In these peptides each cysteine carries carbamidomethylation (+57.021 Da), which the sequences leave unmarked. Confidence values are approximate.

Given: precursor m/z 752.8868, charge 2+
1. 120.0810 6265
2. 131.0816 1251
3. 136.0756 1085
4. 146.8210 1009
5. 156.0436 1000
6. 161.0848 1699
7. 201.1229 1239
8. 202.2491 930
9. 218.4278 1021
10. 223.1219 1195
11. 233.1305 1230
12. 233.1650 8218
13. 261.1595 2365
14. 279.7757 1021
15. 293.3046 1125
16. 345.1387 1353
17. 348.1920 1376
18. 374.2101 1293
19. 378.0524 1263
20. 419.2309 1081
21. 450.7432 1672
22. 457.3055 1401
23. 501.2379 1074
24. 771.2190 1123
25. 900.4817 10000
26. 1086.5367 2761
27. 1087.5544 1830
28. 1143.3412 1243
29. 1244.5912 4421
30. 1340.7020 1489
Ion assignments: 900.48 -> y9+ | 450.74 -> y9++ | 1086.54 -> y11+ | 1244.59 -> y13+ | 261.16 -> b2+ | 348.19 -> b3+ | 419.23 -> b4+ | 233.17 -> a2+ | 201.12 -> int IS | 345.14 -> int SAGE | 120.08 -> imm. F
Suggested sequence: FISAGEPGVASQVDK
ID confidence: 0.90
Chemical formula: C66H105N17O23; Precursor mass error: +1.4 ppm; Intensity explained: 64%; Cleavages seen: 4 of 14; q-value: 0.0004; From protein: Peroxisomal biogenesis factor 11 (LOC112296041, A9U2A1); Protein positions: 37-51; Order taken from the database: F1-I2, G5-E6, P7-K15

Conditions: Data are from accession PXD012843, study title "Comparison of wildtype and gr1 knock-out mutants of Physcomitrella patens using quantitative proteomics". The sample material stems from Physcomitrium patens. Sample conditions: material: protonema; treatment: high light; time: 1 h; mixed genotypes: wild type background (plastid roGFP2 sensor line) and gr1 knockout. Proteins were cut into peptides with trypsin. Data were collected with HCD fragmentation on Q Exactive.